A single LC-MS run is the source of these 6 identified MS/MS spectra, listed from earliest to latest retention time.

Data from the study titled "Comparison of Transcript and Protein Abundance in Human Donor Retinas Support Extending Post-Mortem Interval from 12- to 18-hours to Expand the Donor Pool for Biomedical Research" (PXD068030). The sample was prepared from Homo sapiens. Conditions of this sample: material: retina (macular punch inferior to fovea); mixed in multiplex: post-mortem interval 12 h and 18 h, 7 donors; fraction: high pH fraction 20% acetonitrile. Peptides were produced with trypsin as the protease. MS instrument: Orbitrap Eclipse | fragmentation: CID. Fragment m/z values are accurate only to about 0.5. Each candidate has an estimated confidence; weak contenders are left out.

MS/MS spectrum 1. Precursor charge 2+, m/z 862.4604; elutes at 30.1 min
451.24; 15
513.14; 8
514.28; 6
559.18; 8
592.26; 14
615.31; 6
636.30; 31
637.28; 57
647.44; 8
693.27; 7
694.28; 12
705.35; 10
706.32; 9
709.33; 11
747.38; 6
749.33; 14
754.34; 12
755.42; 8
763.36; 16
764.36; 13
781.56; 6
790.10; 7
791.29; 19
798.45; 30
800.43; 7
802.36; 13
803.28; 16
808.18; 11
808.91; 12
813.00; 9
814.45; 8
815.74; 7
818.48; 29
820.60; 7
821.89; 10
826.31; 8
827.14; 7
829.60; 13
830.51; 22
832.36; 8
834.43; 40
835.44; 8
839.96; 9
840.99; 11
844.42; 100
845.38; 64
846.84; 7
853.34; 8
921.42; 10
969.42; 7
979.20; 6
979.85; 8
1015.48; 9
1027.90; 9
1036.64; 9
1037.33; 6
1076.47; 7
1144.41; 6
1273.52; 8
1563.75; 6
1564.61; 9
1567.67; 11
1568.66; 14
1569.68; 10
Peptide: (tmtpro)-GVGGNNPDEEK(tmtpro) (0.90)
Mods: a TMTpro tag on the N-terminus and a TMTpro tag on K11; Precursor error: +1.7 ppm; Intensity explained: 9%; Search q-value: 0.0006; Protein match: FERM and PDZ domain-containing protein 2 (FRMPD2, Q68DX3); Taxon: Homo sapiens; Precursor neutral mass: 1722.906 Da
Ions assigned: y1 451.24; y3 709.33; b6 803.28; parent-H2O++ 853.34; y5 921.42; b8 1015.48; b9 1144.41; b10 1273.52

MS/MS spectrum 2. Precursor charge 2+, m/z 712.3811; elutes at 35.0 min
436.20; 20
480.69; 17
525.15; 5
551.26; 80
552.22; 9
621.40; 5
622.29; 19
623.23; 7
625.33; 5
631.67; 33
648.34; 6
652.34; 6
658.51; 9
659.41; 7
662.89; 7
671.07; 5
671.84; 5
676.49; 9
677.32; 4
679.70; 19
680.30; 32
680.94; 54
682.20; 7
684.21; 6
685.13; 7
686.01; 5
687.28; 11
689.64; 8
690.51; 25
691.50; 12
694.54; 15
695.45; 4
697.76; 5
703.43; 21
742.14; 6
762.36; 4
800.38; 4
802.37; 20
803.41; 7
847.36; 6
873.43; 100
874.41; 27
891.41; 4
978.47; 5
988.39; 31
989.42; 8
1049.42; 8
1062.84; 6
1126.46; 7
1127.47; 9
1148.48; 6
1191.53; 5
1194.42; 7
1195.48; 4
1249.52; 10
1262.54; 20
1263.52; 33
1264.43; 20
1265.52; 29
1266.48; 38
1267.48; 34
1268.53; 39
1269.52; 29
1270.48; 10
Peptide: (tmtpro)-MDAPTSAAVTR (0.99)
Mods: a TMTpro tag on the N-terminus; Precursor error: +1.0 ppm; Intensity explained: 38%; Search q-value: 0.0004; Precursor neutral mass: 1422.748 Da
Ions assigned: b1 436.20; b2 551.26; b2 M+1 552.22; b3 622.29; b3 M+1 623.23; y7-H2O 687.28; parent-H2O++ 703.43; y8 802.37; y8 M+1 803.41; y9 873.43; y9 M+1 874.41; b7 978.47; y10 988.39; y10 M+1 989.42; b8 1049.42; b9 1148.48; b10 1249.52

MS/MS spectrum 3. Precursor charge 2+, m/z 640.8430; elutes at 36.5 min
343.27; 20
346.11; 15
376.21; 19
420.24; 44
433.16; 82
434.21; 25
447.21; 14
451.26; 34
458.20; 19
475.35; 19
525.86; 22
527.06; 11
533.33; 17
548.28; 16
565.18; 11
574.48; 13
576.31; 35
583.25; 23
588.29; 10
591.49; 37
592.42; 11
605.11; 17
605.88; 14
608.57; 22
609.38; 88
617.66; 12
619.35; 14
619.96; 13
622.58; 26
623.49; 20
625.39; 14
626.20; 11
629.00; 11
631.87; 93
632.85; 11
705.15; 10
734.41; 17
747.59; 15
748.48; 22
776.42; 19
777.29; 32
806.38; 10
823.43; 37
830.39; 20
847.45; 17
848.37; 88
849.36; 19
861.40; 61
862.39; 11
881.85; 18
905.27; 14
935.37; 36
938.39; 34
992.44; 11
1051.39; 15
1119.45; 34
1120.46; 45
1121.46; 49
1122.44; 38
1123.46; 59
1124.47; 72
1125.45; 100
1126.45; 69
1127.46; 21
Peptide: (tmtpro)-DILSDNSGR (0.95)
Mods: a TMTpro tag on the N-terminus; Precursor error: +1.7 ppm; Intensity explained: 26%; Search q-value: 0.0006; Protein match: Tyrosine-protein phosphatase non-receptor type 13 (PTPN13, Q12923); Taxon: Homo sapiens; Precursor neutral mass: 1279.671 Da
Ions assigned: b1 420.24; y4 433.16; y4 M+1 434.21; b2 533.33; y5 548.28; parent-H2O++ 631.87; b5-H2O 830.39; b5 848.37; b5 M+1 849.36; y8 861.40; y8 M+1 862.39

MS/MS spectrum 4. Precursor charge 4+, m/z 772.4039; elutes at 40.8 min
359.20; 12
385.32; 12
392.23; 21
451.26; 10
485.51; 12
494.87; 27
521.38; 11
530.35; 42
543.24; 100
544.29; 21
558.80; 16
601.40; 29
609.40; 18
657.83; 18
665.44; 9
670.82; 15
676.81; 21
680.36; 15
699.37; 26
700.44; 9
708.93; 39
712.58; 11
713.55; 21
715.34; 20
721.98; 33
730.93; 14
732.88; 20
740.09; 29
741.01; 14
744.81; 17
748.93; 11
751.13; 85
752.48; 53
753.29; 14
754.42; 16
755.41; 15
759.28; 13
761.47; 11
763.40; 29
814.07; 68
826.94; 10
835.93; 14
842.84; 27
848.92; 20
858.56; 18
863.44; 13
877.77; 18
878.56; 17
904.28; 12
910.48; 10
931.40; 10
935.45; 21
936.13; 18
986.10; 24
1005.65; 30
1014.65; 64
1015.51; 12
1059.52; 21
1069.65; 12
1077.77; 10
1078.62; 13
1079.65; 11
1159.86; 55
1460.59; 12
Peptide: (tmtpro)-SPPETDGAGTDQPLSQK(tmtpro)PEPSPSR (0.99)
Mods: a TMTpro tag on the N-terminus and a TMTpro tag on K17; Precursor error: +1.7 ppm; Intensity explained: 49%; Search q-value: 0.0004; Protein match: Isoform Alpha of Nectin-1 (NECTIN1, Q15223-2); Taxon: Homo sapiens; Precursor neutral mass: 3085.586 Da
Ions assigned: y3 359.20; y7++ 385.32; b1 392.23; b8++ 530.35; y5 543.24; y5 M+1 544.29; y8++ 601.40; y9++ 665.44; y16+++ 676.81; y10++ 708.93; b4 715.34; b12-H2O++ 721.98; b12++ 730.93; y12++ 814.07; b14-H2O++ 826.94; b14++ 835.93; b6 931.40; y14++ 935.45; y15++ 986.10; y16-H2O++ 1005.65; y16++ 1014.65; b8 1059.52; y18++ 1078.62; b17++ 1159.86; b12 1460.59

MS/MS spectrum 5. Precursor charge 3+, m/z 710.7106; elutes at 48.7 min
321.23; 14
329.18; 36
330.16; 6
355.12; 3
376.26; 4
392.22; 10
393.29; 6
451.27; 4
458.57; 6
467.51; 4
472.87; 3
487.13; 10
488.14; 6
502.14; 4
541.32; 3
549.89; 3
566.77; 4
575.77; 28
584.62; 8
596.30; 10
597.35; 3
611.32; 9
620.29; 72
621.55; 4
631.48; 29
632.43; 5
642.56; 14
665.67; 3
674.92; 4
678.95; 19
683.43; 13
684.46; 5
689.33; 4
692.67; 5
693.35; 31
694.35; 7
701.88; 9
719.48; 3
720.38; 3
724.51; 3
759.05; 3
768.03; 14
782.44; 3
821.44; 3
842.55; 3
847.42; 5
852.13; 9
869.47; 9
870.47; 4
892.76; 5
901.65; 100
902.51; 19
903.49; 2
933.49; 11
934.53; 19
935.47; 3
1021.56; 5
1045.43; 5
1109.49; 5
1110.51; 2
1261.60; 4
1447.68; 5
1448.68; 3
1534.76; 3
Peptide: (tmtpro)-SATEPGPPGYSVSPAVPGR (0.90)
Mods: a TMTpro tag on the N-terminus; Precursor error: +1.0 ppm; Intensity explained: 51%; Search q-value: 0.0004; Protein match: Hepatic and glial cell adhesion molecule (HEPACAM, Q14CZ8); Taxon: Homo sapiens; Precursor neutral mass: 2129.110 Da
Ions assigned: y3 329.18; b1 392.22; b9++ 549.89; y6 596.30; y6 M+1 597.35; b10++ 631.48; y13++ 642.56; b11++ 674.92; y7 683.43; y7 M+1 684.46; b4 693.35; b4 M+1 694.35; y15++ 719.48; b12++ 724.51; b13-H2O++ 759.05; b13++ 768.03; y8 782.44; b6 847.42; b15++ 852.13; y9 869.47; y9 M+1 870.47; b16++ 901.65; b10 1261.60; b12 1447.68; b12 M+1 1448.68; b13 1534.76

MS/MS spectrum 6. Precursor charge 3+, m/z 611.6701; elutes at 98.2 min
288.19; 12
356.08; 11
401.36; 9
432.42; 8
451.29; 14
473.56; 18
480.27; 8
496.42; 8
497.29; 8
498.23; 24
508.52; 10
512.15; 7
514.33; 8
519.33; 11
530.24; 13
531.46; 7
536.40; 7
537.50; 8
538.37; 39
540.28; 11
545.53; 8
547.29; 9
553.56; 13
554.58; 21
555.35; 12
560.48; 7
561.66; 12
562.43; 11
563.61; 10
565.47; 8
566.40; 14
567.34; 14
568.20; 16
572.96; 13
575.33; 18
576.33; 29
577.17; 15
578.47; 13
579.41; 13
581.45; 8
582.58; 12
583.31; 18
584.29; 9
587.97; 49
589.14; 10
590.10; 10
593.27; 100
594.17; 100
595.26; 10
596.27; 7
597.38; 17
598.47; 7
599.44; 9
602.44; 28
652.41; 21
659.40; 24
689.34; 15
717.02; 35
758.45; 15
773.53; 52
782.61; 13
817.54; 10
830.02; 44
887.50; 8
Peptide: (tmtpro)-AEALQEEVEELLR (0.90)
Mods: a TMTpro tag on the N-terminus; Precursor error: +1.8 ppm; Intensity explained: 34%; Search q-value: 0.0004; Protein match: Helicase POLQ-like (HELQ, Q8TDG4); Taxon: Homo sapiens; Precursor neutral mass: 1831.988 Da
Ions assigned: y2 288.19; y3 401.36; y4 530.24; b7++ 538.37; y9++ 572.96; b3 576.33; b8++ 587.97; b9++ 652.41; y5 659.40; b4 689.34; b10++ 717.02; y6 758.45; b11++ 773.53; b5 817.54; b12++ 830.02; y7 887.50